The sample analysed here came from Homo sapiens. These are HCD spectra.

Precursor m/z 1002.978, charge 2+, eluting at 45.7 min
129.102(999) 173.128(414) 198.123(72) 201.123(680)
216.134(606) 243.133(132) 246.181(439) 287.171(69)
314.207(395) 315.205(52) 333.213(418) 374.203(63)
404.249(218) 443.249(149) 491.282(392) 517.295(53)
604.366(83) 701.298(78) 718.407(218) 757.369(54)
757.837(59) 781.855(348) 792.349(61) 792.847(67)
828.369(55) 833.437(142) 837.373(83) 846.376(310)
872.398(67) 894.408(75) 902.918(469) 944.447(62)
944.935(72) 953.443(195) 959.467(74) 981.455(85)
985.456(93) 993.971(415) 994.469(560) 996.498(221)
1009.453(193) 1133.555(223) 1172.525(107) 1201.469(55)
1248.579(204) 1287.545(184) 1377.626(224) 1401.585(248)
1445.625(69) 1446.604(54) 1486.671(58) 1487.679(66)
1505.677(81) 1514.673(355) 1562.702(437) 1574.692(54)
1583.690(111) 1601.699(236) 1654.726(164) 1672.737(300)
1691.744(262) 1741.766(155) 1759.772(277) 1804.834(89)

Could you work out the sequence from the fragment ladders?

Precursor: m/z 1002.978; charge: 2+; neutral mass: 2003.941 Da.

y-ion ladder, read starting at the C-terminus, from H2O plus a proton (19.018):
y2 246.181: +227.163 = a gap that may be K + V (this step gives no order)
y3 333.213: +87.032 = S
y4 404.249: +71.036 = A
y5 491.282: +87.033 = S
y6 604.366: +113.084 = L/I
y7 718.407: +114.041 = N
y8 833.437: +115.030 = maybe D
y9 996.498: +163.061 = Y
y10 1133.555: +137.057 = H
y11 1248.579: +115.024 = D
y12 1377.626: +129.047 = E
y13 1505.677: +128.051 = Q
y14 1562.702: +57.025 = G
y15 1691.744: +129.042 = E
y16 1804.834: +113.090 = L/I
Gap between the last y ion and the whole peptide (MH+): 200.11 = a gap that may be L/I + S, or T + V (this step gives no order)

b series from the N-terminal end, starting value H+ (1.007):
b2 201.123: +200.116 = a gap that may be L/I + S, or T + V (this step gives no order)
b3 314.207: +113.084 = L/I
b4 443.249: +129.042 = E
b 757.369: +314.120 = a gap that may be Q + W (this step gives no order)
b 872.398: +115.029 = D
b 1009.453: +137.055 = H
b 1172.525: +163.072 = Y
b 1287.545: +115.020 = maybe D
b 1401.585: +114.040 = N
b 1514.673: +113.088 = L/I
b 1601.699: +87.026 = S
b 1672.737: +71.038 = A
b 1759.772: +87.035 = S
Delta (MH+ - H2O - last b): 227.17 = a gap that may be K + V (this step gives no order)

From these steps alone: <gap 200.116>LEGQEDHY<gap 115.020>NLSAS<gap 227.163>. I and L are not distinguished.

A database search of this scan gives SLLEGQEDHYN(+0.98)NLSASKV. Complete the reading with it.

200.116 = SL (calculated 200.116)
115.020 = N(+0.98) (calculated 115.027)
227.163 = KV (calculated 227.163)
Whole peptide: calculated 2003.944 Da, measured 2003.941.

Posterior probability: 99%
Peaks accounted for: {"173.128": "a2", "198.123": "int SK-H2O", "201.123": "b2", "216.134": "int SK", "243.133": "int LE", "246.181": "y2", "287.171": "int ASK", "314.207": "b3", "315.205": "y3-H2O", "333.213": "y3", "374.203": "int SASK", "404.249": "y4", "443.249": "b4", "491.282": "y5", "604.366": "y6", "701.298": "b12++", "718.407": "y7", "757.369": "b7", "757.837": "b13++", "781.855": "y14++", "792.349": "b14-H2O++", "792.847": "b14-NH3++", "828.369": "b15-NH3++", "833.437": "y8", "837.373": "y15-H2O++", "846.376": "y15++", "872.398": "b8", "894.408": "y16-NH3++", "902.918": "y16++", "959.467": "y17++", "981.455": "a9", "993.971": "prec-H2O++", "994.469": "prec-NH3++", "996.498": "y9", "1009.453": "b9", "1133.555": "y10", "1172.525": "b10", "1248.579": "y11", "1287.545": "b11", "1377.626": "y12", "1401.585": "b12", "1486.671": "a13", "1487.679": "y13-H2O", "1505.677": "y13", "1514.673": "b13", "1562.702": "y14", "1583.690": "b14-H2O", "1601.699": "b14", "1654.726": "b15-H2O", "1672.737": "b15", "1691.744": "y15", "1741.766": "b16-H2O", "1759.772": "b16", "1804.834": "y16"}